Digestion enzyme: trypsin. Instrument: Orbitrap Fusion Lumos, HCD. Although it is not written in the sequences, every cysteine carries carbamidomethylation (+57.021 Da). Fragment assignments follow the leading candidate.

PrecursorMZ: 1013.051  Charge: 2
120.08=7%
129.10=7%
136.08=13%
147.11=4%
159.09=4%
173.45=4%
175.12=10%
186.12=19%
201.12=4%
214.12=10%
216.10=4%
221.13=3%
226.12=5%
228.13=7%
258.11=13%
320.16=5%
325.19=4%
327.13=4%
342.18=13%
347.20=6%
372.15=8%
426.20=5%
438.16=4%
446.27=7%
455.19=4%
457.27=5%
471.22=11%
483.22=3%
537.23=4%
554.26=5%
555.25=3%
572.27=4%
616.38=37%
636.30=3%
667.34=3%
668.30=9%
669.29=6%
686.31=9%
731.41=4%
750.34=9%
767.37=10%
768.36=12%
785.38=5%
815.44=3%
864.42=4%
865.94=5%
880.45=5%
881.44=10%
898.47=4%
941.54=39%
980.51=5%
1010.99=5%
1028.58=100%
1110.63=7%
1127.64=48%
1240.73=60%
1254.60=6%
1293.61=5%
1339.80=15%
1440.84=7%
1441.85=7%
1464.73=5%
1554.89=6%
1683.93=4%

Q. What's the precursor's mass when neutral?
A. A neutral mass of 2024.087 Da follows from (m/z − 1.00728) × 2.

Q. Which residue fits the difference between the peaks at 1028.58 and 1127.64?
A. Measured gap 99.06 versus residue mass 99.07: a match to valine (V).

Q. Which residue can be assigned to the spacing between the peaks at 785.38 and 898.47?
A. The spacing comes out at 113.09. That corresponds to leucine or isoleucine (L/I), residue mass 113.08.

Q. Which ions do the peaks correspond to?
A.
ion	m/z
y10	1028.58
y12	1240.73
y11	1127.64
y9	941.54
y6	616.38
a2	186.12
y13	1339.80
b3	342.18
int(QE)	258.11
b7-NH3	768.36
b4	471.22
y1	175.12
b2	214.12
b8-NH3	881.44
b7-H2O	767.37
b6	686.31
b6-H2O	668.30
int(QEN)	372.15
y14 M+1	1441.85
y4	446.27
int(VQ)	228.13
y14	1440.84
y3	347.20
y15	1554.89
b7	785.38
b9-NH3	980.51
b8-H2O	880.45
int(TV)	201.12
y7	731.41
int(NT)	216.10
b8	898.47
y16	1683.93

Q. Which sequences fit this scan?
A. NVQENTVLVSPIDGIVTAR
Chance of being right: 0.99
Could also be: none in contention

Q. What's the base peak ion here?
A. mz=1028.58; ion=y10; description=the last 10 residues (SPIDGIVTAR), charge 1+

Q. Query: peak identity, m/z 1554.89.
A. Ion: y15. m/z: 1554.89. Corresponds to the last 15 residues (NTVLVSPIDGIVTAR), charge 1+.

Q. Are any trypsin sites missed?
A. No site was missed.

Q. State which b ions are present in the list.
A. b2, b3, b4, b6, b7 and b8.